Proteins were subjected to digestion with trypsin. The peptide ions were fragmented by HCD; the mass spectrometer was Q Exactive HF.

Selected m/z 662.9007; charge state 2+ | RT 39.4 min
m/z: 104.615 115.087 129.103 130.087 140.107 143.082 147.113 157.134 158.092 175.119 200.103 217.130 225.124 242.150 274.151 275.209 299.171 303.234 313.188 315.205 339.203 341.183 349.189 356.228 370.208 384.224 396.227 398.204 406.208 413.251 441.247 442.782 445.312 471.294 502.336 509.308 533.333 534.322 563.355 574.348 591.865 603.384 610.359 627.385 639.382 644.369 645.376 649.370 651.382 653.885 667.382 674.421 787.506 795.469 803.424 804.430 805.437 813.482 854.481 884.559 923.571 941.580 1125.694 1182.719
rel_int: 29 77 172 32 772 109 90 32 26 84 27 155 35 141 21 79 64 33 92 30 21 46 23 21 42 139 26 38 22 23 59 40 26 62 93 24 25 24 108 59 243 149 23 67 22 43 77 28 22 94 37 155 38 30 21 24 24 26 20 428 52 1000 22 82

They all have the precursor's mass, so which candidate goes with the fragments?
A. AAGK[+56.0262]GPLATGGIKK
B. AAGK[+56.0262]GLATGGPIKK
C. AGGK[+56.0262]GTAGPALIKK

The answer is A. Looking at matched b and y ions, we get 21 for A, 16 for B and 4 for C.

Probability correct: 0.90
Interpreted peaks:
  147.113 y1
  275.209 y2
  445.312 y4
  502.336 y5
  603.384 y6
  674.421 y7
  787.506 y8
  884.559 y9
  442.782 y9^2+
  941.580 y10
  471.294 y10^2+
  1125.694 y11
  563.355 y11^2+
  1182.719 y12
  591.865 y12^2+
  627.385 y13^2+
  143.082 b2
  200.103 b3
  384.224 b4
  441.247 b5
  651.382 b7
  129.103 y1-H2O
  130.087 y1-NH3
  923.571 y10-H2O
  115.087 a2
  356.228 a4
  413.251 a5
  242.150 int. GK[+56.0262]
  299.171 int. GK[+56.0262]G
  313.188 int. AGK[+56.0262]
  339.203 int. K[+56.0262]GP
  370.208 int. AGK[+56.0262]G
  396.227 int. GK[+56.0262]GP